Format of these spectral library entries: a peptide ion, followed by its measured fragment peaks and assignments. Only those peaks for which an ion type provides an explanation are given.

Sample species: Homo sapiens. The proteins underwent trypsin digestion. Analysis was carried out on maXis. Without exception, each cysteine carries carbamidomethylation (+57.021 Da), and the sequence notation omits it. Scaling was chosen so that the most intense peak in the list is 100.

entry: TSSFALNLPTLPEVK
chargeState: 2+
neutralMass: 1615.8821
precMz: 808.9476
mz: [375.2230,472.2760,476.2200,494.2250,585.3620,589.3000,607.3120,703.3390,704.3250,721.3490,783.4600,817.4110,834.4340,896.5470,931.4830,992.5700,1010.5900,1123.6760,1127.6090,1145.6100,1194.7130]
intensity: [3,67,10,14,5,14,6,4,10,7,100,3,20,18,8,3,34,19,5,8,15]
ion: ["y3","y4","b5-H2O","b5","y5","b6-H2O","b6","b7-H2O","b7-NH3","b7","y7","b8-NH3","b8","y8","b9","y9-H2O","y9","y10","b11-H2O","b11","y11"]
Match confidence: 99%

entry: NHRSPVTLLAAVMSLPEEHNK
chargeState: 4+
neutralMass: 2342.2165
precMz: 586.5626
mz: [363.8770,368.1730,377.1850,398.2170,495.2360,509.7970,656.3090,753.3540,792.4260,866.4280,887.4810,905.4920,1018.5880,1084.5090,1089.6219,1160.6379,1259.7150]
intensity: [4,4,5,12,6,26,9,41,5,5,7,35,5,4,100,70,5]
ion: ["b10+++","y6-H2O++","y6++","y3","b4","b9++","y5","y6","b7","y7","b8-H2O","b8","b9","y9","b10","b11","b12"]
Match confidence: 99%

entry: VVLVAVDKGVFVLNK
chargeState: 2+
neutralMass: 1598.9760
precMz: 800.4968
mz: [213.1600,261.1560,312.2290,374.2410,411.2960,482.3330,581.4030,620.3780,696.4330,759.4380,776.4730,881.5360,904.5640,980.5980,1019.5930,1101.6180,1118.6541,1127.6910,1189.6980,1226.7570,1227.7600,1288.7710,1401.8560,1500.9360,1599.9871]
intensity: [1,3,9,3,3,8,1,5,3,2,6,3,3,2,10,2,12,3,24,3,5,26,29,5,100]
ion: ["int. VL","y2","b3","y3","b4","b5","b6","y5","b7","y7-NH3","y7","b9","y8","b10","y9","y10-NH3","y10","b11","y11","b12","b12 M+1","y12","y13","y14","precursor"]
Match confidence: 99%